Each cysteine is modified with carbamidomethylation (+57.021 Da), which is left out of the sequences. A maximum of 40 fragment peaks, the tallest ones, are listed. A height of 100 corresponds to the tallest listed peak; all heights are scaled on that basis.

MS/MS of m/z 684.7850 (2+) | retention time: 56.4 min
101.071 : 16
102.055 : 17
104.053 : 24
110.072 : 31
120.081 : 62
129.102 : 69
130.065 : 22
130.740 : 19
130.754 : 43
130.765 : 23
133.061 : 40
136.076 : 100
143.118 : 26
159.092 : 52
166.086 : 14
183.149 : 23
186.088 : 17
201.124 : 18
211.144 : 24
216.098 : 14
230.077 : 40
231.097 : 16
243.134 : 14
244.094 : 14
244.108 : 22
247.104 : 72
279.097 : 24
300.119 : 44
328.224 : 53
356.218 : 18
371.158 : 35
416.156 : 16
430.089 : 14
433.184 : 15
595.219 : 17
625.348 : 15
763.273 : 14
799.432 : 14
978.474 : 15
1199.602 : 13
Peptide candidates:
#1 YDMNAANVGWNN [fairly confident]
Mods: none | Theoretical neutral mass: 1367.5564 Da | Error: -0.7 ppm | Matched intensity: 36% | Backbone bonds with an ion: 5 of 11 | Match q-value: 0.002 | Source protein: Macrophage migration inhibitory factor (MIF, P14174) | Precursor neutral mass: 1367.555 Da | Order taken from the database: Y1-D2, M3-A5, A6-G9
Fragment matches:
104.053,Imm-M
133.061,y1
136.076,Imm-Y
159.092,Imm-W
230.077,y2-NH3
247.104,y2
279.097,b2
416.156,y3-NH3
433.184,y3
595.219,b5
763.273,b7-NH3

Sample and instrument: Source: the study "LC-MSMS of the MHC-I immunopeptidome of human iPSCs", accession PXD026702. Sample from Homo sapiens. The study profiles MHC class I-presented peptides of human induced pluripotent stem cells to find pluripotency-associated peptides that could serve as shared tumor-specific antigens. Three iPSC lines were analysed either untreated or after interferon gamma treatment to raise MHC-I levels, each in two technical injections. Conditions of this sample: strain: Fibro-iPSC; material: cells; treatment: untreated; extract: MHC class I immunoprecipitation (W6/32). Digestion protocol: none (no protease). Recorded on Q Exactive HF.